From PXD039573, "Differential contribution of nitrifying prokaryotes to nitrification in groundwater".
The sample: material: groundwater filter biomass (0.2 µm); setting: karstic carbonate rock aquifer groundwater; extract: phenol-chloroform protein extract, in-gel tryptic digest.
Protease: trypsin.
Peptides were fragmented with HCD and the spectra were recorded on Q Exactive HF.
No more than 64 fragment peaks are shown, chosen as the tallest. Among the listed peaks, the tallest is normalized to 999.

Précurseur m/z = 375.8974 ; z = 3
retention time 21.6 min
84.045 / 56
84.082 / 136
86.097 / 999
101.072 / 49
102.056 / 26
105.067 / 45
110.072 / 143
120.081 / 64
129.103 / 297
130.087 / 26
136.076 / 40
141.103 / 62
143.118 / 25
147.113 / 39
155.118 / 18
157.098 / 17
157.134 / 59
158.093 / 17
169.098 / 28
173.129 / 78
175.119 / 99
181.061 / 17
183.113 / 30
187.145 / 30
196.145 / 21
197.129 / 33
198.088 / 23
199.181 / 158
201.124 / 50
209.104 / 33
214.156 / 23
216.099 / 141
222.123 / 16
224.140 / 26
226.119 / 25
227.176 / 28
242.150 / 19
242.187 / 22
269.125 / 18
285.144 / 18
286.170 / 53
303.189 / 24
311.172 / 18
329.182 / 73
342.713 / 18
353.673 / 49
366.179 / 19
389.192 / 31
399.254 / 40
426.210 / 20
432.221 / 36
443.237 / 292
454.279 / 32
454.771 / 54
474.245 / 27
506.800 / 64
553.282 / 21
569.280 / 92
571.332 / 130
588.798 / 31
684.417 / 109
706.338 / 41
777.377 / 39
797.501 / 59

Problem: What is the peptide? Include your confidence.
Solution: LSQLIKPNGR
ID confidence: 99%

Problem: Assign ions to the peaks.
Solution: 86.097 = imm(L/I); 443.237 = y(4); 199.181 = internal-LI-CO; 216.099 = internal-SQ; 84.082 = imm(K-NH3); 571.332 = y(5); 684.417 = y(6); 175.119 = y(1); 173.129 = a(2); 329.182 = b(3); 506.800 = y(9)++; 797.501 = y(7); 84.045 = imm(Q-NH3); 454.771 = y(8)-NH3++; 286.170 = y(5)++; 201.124 = b(2); 101.072 = imm(Q); 399.254 = y(7)++; 183.113 = b(2)-H2O; 227.176 = internal-LI; 198.088 = internal-SQ-H2O; 214.156 = internal-QL-CO; 242.187 = internal-IK; 426.210 = y(4)-NH3; 242.150 = internal-QL; 342.713 = y(6)++; 311.172 = b(3)-H2O; 269.125 = internal-PNG; 158.093 = y(1)-NH3; 222.123 = y(4)++

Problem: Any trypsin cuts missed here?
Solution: The peptide contains none.

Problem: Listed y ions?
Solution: y1, y4, y5, y6, y7 and y9.

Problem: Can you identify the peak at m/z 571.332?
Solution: Peak at m/z 571.332, assigned y(5): the last 5 residues (KPNGR), charge 1+.

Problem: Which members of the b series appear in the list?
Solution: b2 and b3.